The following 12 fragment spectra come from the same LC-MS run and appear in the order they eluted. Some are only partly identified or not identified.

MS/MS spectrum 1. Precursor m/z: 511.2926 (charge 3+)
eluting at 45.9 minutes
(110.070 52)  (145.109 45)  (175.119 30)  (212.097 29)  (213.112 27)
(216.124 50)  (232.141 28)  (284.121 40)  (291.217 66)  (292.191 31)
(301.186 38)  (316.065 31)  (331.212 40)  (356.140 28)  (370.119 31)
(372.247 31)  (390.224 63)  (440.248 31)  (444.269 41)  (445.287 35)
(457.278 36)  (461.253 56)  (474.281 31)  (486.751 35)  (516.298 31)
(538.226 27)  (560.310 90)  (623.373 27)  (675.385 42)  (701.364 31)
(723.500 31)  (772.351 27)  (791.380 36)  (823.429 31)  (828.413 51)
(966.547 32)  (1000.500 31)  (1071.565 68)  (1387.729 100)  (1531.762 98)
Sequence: (itraq4)-SVLAARDDVATGGR (prob. 55%)
Peak identities: y6+ 560.310, y5+ 461.253, intact tag 145.109, b2+ 331.212, y10-NH3+ 1000.500, y1+ 175.119, b1+ 232.141, y8-H2O+ 772.351

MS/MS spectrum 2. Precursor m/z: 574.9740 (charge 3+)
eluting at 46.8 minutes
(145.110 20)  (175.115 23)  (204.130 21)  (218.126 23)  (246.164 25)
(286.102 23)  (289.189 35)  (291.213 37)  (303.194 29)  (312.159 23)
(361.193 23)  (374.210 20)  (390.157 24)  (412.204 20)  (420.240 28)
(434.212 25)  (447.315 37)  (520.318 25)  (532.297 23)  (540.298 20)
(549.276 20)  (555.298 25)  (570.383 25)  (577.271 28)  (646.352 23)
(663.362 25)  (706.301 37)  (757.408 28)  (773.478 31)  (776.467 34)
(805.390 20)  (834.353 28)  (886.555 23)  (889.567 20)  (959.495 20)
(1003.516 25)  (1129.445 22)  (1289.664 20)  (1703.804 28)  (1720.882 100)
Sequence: (itraq4)-SESEEQILSEK(itraq4)R (prob. 65%)
Peak identities: y2+ 447.315, b5+ 706.301, y5+ 776.467, b6+ 834.353, y4-NH3+ 646.352, intact tag 145.110, y6+ 889.567

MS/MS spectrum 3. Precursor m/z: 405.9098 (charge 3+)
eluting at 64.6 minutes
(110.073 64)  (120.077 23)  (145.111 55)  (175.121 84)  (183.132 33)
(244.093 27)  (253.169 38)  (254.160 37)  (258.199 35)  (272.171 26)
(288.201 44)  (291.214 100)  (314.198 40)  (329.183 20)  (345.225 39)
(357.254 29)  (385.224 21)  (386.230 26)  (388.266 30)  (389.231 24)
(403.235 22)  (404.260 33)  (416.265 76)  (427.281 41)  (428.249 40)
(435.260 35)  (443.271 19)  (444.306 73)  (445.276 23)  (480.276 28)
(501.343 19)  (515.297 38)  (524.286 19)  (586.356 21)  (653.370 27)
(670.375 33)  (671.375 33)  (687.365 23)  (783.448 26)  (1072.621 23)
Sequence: (itraq4)-LSALGADIRR (prob. 60%)
Peak identities: y1+ 175.121, b3+ 416.265, y3+ 444.306, intact tag 145.111, y3-NH3+ 427.281, y2-NH3+ 314.198, b2+ 345.225, y6-NH3+ 670.375, a3+ 388.266, internal-GAD 244.093, y7-NH3+ 783.448, internal-SALG 329.183

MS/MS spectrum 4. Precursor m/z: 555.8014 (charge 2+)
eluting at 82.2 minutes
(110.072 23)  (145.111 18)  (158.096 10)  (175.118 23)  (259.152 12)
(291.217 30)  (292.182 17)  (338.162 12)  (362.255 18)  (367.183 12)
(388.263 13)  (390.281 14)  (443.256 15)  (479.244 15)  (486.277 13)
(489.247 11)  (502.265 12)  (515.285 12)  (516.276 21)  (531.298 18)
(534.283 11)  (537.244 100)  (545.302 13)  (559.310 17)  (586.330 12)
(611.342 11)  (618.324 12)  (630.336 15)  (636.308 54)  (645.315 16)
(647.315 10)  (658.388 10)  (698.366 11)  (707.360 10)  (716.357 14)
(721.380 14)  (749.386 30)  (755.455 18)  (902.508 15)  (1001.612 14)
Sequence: no peptide assigned

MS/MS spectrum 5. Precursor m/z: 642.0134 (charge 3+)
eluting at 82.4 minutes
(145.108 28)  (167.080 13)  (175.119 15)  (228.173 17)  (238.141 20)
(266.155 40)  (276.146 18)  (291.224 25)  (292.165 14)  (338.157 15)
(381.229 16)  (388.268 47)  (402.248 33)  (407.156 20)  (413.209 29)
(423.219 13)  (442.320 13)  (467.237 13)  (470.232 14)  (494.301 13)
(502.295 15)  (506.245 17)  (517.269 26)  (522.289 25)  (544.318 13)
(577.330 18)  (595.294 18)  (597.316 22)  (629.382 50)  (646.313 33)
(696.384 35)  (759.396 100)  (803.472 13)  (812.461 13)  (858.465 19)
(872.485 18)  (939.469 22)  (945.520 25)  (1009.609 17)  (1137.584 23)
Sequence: no peptide assigned

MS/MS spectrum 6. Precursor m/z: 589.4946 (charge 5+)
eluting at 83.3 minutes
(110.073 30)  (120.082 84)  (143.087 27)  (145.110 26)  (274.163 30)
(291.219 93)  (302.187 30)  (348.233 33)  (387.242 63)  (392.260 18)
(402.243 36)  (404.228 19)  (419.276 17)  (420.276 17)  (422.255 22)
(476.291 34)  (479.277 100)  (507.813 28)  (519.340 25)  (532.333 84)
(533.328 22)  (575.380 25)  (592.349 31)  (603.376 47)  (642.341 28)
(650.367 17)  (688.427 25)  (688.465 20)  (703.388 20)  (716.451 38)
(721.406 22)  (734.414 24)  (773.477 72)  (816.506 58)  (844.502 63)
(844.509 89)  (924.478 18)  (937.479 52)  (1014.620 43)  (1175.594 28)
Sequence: no peptide assigned

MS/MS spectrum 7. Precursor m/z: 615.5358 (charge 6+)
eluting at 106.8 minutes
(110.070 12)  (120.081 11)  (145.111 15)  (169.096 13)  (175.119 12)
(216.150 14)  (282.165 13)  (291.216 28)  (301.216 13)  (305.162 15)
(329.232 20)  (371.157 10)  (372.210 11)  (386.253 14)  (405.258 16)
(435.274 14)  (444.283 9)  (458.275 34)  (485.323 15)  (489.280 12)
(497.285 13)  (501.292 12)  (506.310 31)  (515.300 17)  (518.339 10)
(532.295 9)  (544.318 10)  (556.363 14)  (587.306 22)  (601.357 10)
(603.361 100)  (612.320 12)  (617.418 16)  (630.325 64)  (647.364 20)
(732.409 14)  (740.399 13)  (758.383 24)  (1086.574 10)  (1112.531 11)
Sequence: unidentified

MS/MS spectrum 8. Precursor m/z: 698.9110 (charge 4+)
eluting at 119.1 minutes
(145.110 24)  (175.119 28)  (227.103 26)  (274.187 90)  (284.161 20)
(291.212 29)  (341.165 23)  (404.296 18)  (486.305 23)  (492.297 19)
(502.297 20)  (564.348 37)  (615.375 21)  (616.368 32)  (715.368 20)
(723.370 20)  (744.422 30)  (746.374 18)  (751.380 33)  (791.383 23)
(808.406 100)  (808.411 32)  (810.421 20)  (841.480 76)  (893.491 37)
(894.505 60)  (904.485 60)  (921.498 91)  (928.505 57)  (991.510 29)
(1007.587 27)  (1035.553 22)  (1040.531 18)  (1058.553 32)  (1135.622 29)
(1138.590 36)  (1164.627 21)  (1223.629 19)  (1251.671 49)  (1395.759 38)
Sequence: unknown

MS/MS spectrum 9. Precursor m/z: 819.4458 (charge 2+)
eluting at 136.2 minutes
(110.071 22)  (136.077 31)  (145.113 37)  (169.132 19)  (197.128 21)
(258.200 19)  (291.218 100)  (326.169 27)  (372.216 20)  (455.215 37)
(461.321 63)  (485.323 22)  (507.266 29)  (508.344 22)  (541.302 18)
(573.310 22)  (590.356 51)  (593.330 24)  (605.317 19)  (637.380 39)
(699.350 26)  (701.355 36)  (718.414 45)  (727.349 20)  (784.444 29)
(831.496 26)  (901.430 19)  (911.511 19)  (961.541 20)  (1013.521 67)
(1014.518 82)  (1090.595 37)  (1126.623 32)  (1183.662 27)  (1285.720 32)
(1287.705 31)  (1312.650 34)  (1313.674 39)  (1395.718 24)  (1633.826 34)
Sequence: no confident match

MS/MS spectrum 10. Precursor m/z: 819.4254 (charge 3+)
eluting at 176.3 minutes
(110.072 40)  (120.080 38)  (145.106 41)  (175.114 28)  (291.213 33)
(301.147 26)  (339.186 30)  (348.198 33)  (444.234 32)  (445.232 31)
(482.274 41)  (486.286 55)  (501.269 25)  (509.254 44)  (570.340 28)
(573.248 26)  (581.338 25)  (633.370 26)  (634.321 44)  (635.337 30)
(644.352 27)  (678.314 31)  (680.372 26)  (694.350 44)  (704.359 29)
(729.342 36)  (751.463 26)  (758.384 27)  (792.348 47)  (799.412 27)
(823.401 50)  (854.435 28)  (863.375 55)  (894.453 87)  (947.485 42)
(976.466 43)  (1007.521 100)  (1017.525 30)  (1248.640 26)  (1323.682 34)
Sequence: unassigned

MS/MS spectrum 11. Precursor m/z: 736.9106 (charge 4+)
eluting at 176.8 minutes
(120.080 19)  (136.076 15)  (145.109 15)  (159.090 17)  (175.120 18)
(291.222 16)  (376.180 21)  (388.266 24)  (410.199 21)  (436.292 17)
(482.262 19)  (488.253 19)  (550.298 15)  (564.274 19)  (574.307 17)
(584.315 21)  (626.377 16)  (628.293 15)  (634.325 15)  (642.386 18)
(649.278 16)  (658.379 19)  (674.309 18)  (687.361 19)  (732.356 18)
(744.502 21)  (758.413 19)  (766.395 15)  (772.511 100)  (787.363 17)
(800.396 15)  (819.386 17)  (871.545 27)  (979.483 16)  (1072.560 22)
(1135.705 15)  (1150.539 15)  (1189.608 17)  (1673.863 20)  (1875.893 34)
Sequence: (itraq4)-LK(itraq4)LEVVVSDEMADRAIEAIEQAAR (prob. 60%)
Peak identities: b4+ 772.511, y17+ 1875.893, y7+ 758.413, y1+ 175.120, b5++ 436.292, y18-NH3++ 979.483, intact tag 145.109

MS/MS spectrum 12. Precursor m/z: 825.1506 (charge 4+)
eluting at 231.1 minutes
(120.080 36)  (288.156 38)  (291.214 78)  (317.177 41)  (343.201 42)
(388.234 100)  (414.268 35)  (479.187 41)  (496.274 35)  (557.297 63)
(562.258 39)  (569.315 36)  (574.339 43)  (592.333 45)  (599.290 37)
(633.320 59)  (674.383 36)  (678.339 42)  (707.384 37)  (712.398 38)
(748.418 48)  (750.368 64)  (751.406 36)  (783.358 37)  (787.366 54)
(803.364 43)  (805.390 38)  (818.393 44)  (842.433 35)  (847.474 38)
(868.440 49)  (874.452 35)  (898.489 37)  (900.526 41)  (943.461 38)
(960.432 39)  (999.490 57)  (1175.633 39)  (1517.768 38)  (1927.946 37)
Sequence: no confident match

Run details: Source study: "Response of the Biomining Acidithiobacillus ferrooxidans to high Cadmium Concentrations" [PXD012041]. The sample derives from Acidithiobacillus ferrooxidans ATCC 53993. Cells washed, sonicated; proteins precipitated, reduced (TCEP), alkylated (MMTS), trypsin-digested, iTRAQ 4-plex labelled (114 control, 115 adapted 100 mM CdSO4, 116 75 mM CdSO4 shock), pooled; nanoLC C18 250 min gradient, TripleTOF 5600 IDA. Sample conditions: strain: ATCC 53993; material: cells; itraq mix: control (114), adapted to 100 mM CdSO4 (115), 60 min shock in 75 mM CdSO4 (116). Proteins were cut into peptides with trypsin. Note that the instrument was TripleTOF 5600.